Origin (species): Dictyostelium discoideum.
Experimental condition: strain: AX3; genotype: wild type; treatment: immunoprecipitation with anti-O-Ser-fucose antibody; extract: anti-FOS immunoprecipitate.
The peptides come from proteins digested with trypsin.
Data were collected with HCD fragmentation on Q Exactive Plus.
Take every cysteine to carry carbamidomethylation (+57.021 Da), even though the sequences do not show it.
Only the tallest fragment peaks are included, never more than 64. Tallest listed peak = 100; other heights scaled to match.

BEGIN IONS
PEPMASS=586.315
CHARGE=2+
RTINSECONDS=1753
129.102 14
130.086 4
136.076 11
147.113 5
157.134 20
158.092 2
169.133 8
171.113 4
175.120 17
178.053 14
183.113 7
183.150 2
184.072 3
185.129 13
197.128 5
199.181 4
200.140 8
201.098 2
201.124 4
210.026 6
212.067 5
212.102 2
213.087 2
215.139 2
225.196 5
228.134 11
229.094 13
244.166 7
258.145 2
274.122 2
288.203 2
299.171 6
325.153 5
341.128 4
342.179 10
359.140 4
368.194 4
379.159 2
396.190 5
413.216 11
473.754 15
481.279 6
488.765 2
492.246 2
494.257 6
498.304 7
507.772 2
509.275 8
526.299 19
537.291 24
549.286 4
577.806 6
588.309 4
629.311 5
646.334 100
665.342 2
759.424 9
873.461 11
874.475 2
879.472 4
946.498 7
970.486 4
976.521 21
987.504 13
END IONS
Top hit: AINNLPTCIR
Match probability: 99%
Chemical formula: C49H86N16O15S; Theoretical neutral mass: 1170.6179 Da; Matched intensity: 60%; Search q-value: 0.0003; Species: Dictyostelium discoideum; Measured neutral mass: 1170.615 Da
Fragment matches: 646.334 -> y5 | 157.134 -> a2 | 526.299 -> b5 | 175.120 -> y1 | 229.094 -> internal NN | 987.504 -> y8 | 185.129 -> b2 | 413.216 -> b4 | 873.461 -> y7 | 228.134 -> internal IN | 342.179 -> internal INN | 759.424 -> y6 | 200.140 -> internal IN-28 | 509.275 -> b5-17 | 498.304 -> a5 | 577.806 -> prec-17^2 | 494.257 -> y8^2 | 299.171 -> b3 | 396.190 -> b4-17 | 629.311 -> y5-17 | 970.486 -> y8-17 | 359.140 -> internal PTC | 341.128 -> internal PTC-18 | 549.286 -> y4 | 158.092 -> y1-17 | 274.122 -> internal CI | 201.098 -> internal NN-28 | 288.203 -> y2